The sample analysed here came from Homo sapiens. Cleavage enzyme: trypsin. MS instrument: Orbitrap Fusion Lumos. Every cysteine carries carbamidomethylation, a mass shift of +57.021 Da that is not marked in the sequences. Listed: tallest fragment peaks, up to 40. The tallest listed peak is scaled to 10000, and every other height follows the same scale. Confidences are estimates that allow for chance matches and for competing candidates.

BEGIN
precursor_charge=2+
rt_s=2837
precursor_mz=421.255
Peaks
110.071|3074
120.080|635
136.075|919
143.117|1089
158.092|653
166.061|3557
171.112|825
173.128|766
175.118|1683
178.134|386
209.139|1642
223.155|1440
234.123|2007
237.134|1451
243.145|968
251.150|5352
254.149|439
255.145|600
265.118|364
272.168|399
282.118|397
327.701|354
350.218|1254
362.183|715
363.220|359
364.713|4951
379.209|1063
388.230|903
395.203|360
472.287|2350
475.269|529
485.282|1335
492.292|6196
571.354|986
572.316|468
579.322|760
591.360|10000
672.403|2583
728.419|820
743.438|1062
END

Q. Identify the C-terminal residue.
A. Arginine (R)

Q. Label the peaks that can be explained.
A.
m/z 175.118: y1+
m/z 379.209: y3+
m/z 492.292: y4+
m/z 591.360: y5+
m/z 728.419: y6+
m/z 364.713: y6++
m/z 251.150: b2+
m/z 350.218: b3+
m/z 158.092: y1-NH3+
m/z 362.183: y3-NH3+
m/z 475.269: y4-NH3+
m/z 223.155: a2+
m/z 143.117: internal LG-CO
m/z 171.112: internal LG
m/z 209.139: internal HV-CO
m/z 237.134: internal HV
m/z 110.071: immonium H
m/z 120.080: immonium F

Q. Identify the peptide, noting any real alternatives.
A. IHVLGFR
Conf.: 99%
Competing matches: none in contention